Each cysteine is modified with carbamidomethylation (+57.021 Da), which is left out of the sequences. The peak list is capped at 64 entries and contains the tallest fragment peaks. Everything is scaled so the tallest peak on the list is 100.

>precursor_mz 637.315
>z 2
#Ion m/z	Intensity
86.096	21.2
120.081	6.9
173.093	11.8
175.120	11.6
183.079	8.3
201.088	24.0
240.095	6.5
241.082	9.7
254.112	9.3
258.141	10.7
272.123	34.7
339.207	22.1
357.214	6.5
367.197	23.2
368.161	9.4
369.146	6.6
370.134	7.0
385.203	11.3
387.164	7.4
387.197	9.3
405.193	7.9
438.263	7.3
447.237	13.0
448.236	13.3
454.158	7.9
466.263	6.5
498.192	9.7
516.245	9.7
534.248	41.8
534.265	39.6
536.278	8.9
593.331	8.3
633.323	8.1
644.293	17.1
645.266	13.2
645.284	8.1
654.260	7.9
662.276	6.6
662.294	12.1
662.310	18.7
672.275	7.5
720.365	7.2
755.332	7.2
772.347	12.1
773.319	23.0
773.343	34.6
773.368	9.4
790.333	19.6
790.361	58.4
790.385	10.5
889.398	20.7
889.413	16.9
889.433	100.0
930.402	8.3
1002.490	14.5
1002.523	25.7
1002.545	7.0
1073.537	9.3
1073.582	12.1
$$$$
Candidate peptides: {"EAALVQQEEEK": 0.99}
Modified residues: none
Elemental formula: C53H88N14O22
Monoisotopic mass: 1272.6198 Da
Intensity explained: 55%
Bonds covered: 7 of 10
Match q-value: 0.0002
Source protein: Spliceosome associated factor 3, U4/U6 recycling protein (SART3, Q15020)
Neutral mass: 1272.615 Da
Residues whose order the peaks leave open: E1-A2, E9-K11
Identified fragments:
86.096  imm. L/I
173.093  a2
183.079  b2-H2O
201.088  b2
254.112  b3-H2O
258.141  y2-H2O
272.123  b3
357.214  a4
367.197  b4-H2O
385.203  b4
387.164  y6-NH3^2+
405.193  y3
466.263  b5-H2O
534.248  y4
644.293  y5-H2O
645.266  y5-NH3
662.294  y5
772.347  y6-H2O
773.343  y6-NH3
790.361  y6
889.433  y7
1002.523  y8
1073.537  y9

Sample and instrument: Organism: Homo sapiens. Recorded for this sample: strain: 414C2 induced pluripotent stem cell line; material: cells. Peptides were produced with trypsin as the protease. The instrument used was TripleTOF 5600.